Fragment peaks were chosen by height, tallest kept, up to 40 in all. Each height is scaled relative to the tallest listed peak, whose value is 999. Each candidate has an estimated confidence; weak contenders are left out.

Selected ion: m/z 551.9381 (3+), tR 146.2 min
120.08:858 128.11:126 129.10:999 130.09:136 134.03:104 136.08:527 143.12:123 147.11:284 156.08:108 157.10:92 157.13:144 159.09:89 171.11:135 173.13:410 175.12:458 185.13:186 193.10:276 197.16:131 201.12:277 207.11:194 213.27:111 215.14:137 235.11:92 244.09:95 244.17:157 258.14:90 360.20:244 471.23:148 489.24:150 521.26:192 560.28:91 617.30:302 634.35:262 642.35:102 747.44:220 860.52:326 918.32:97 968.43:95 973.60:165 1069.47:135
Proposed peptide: VTVGDITC(cm)TGEGTSKK
Confidence: probable, 90%
Other possibilities: none found
Chemical formula: C67H116N18O28S
Theoretical neutral mass: 1652.7927 Da
Precursor error: -0.1 ppm
Matched intensity: 26%
Bond coverage: 4 of 15
Neutral mass: 1652.792 Da
Fragment annotation: 129.10 -> y1-H2O; 130.09 -> y1-NH3; 147.11 -> y1; 173.13 -> a2; 201.12 -> b2; 968.43 -> y9; 1069.47 -> y10

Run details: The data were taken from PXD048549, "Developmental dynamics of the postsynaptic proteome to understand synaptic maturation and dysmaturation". Species listed for the study: Callithrix jacchus and Mus musculus. The sample: health: normal; time: adult; extract: postsynaptic density fraction. For digestion, trypsin was used. Data were collected with HCD fragmentation on Q Exactive HF-X.